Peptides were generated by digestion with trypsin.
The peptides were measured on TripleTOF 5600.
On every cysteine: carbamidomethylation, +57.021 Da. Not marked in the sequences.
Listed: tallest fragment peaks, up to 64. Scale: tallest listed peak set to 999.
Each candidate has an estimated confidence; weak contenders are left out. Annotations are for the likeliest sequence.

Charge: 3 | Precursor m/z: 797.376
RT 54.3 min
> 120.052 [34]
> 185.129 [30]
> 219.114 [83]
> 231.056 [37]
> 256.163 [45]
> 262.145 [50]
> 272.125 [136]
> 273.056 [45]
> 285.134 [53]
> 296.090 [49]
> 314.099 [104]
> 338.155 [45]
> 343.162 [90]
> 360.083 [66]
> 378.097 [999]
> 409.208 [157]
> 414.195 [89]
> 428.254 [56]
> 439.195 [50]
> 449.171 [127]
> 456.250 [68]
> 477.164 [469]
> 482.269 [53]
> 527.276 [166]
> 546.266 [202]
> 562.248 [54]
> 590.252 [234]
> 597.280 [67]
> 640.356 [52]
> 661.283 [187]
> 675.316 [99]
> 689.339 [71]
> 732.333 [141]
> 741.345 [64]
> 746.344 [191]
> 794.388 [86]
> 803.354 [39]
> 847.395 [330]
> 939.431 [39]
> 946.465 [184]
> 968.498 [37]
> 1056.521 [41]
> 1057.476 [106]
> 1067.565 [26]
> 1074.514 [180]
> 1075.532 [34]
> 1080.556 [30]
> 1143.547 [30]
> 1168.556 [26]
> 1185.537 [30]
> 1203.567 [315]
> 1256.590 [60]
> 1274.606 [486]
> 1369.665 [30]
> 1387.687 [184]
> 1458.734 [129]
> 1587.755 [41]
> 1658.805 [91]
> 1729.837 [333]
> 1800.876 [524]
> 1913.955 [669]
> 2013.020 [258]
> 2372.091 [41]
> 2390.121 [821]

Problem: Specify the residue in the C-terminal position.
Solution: K, that is, lysine.

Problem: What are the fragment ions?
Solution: y3 +FDK at 409.21; y4 +H at 546.27; y5 +E at 675.32; y5²⁺ at 338.16; y6 +A at 746.34; y7 +T at 847.40; y8 +V at 946.47; y9 +Q at 1074.51; y10 +E at 1203.57; y11 +A at 1274.61; y12 +L at 1387.69; y13 +A at 1458.73; y14 +E at 1587.76; y14²⁺ at 794.39; y15 +A at 1658.81; y16 +A at 1729.84; y17 +A at 1800.88; y18 +L at 1913.96; y19 +V at 2013.02; y20²⁺ +M[Oxidation] at 1080.56; b3 +DDM[Oxidation] at 378.10; b4 +V at 477.16; b5 +L at 590.25; b6 +A at 661.28; b7 +A at 732.33; b8 +A at 803.35; y9-H2O at 1056.52; y9-NH3 at 1057.48; y10-H2O at 1185.54; y11-H2O at 1256.59; y12-H2O at 1369.67; b3-CH4SO at 314.10; b3-H2O at 360.08; a4 at 449.17; precursor at 2390.12; internal LA at 185.13; internal AAE at 272.13; internal HF at 285.13; internal AAAE at 343.16; internal TAEH at 439.20

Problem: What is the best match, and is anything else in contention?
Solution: DDM[Oxidation]VLAAAEALAEQVTAEHFDK
Probability: 0.99
Not ruled out: -

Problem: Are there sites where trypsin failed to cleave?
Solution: The peptide contains none.

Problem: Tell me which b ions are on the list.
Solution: b3, b4, b5, b6, b7 and b8.

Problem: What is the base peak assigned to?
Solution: Identity of m/z 378.097: b3 - the first 3 residues (DDM), charge 1+.

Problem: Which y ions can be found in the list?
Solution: y3, y4, y5, y6, y7, y8, y9, y10, y11, y12, y13, y14, y15, y16, y17, y18, y19 and y20.